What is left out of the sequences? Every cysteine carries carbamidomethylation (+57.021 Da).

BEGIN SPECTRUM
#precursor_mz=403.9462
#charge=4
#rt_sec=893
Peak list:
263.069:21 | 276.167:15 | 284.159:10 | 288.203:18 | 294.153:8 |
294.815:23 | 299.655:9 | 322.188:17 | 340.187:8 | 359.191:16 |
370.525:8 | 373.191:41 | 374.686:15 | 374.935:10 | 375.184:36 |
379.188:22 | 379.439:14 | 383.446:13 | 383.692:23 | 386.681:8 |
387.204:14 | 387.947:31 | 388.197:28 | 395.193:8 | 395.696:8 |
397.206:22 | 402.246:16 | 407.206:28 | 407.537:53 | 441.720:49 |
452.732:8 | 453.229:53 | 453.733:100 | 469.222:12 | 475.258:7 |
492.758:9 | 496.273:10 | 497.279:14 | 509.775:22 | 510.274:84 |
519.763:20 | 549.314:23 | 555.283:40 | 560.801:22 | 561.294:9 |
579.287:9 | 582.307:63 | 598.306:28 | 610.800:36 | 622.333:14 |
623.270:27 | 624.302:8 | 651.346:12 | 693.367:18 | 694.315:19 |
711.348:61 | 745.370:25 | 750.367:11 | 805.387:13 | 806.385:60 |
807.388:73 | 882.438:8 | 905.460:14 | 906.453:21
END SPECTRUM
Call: DM[Oxidation]LQAGVHFGHQTR [confident, 99%]
Formula: C68H105N23O21S | Calculated monoisotopic mass: 1611.7576 Da | Matched intensity: 26% | Backbone bonds with an ion: 7 of 13 | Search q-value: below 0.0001
Identified fragments: y2 at 276.17, y5 at 598.31, y5++ at 299.66, y6 at 745.37, y6++ at 373.19, y7 at 882.44, y7++ at 441.72, y7+++ at 294.82, y9++ at 519.76, y10++ at 555.28, y10+++ at 370.53, b2 at 263.07, y3-NH3 at 387.20, y11-NH3++ at 610.80, precursor-CH4SO++++ at 387.95, precursor-CH4SO++++ iso1 at 388.20

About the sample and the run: Digestion enzyme: trypsin. Run on Orbitrap Exploris 480, fragmented with HCD.